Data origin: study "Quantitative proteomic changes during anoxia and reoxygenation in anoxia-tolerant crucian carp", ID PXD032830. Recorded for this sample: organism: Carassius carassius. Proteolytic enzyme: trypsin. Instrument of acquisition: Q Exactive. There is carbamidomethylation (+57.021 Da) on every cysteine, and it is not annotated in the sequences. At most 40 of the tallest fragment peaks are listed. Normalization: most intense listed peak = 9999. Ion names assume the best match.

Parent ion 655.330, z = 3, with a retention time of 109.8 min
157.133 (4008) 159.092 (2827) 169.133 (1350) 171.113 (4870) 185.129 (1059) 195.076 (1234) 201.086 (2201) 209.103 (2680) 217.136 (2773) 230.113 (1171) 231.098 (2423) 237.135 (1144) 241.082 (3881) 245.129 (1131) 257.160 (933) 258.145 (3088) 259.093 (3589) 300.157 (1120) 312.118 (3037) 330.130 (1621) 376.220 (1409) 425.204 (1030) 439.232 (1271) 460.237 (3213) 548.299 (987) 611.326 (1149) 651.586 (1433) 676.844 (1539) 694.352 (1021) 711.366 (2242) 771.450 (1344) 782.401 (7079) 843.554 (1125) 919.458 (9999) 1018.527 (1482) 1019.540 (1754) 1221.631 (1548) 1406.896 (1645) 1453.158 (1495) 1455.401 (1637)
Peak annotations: 376.220 = y3 +TQK, 548.299 = y5 +TA, 711.366 = y6 +Y, 782.401 = y7 +A, 919.458 = y8 +H, 460.237 = y8++, 1018.527 = y9 +V, 171.113 = b2 +GI, 300.157 = b3 +E, 257.160 = y2-H2O, 258.145 = y2-NH3, 694.352 = y6-NH3, 157.133 = int(AL-CO), 185.129 = int(AL), 201.086 = int(EA), 209.103 = int(HA), 217.136 = int(LM-CO), 230.113 = int(TQ), 231.098 = int(EE-CO), 237.135 = int(VH), 241.082 = int(EE-H2O), 245.129 = int(LM), 259.093 = int(EE), 312.118 = int(EEA-H2O), 330.130 = int(EEA), 439.232 = int(TTVH), 1019.540 = y9 13C
Candidate sequences: {"GIEEALMTTVHAYTATQK": 0.90}
PTMs: none | Molecular formula: C85H138N22O29S | Calculated mass: 1962.9721 Da | Order taken from the database: G1-I2, E4-T9, T14-A15, T16-K18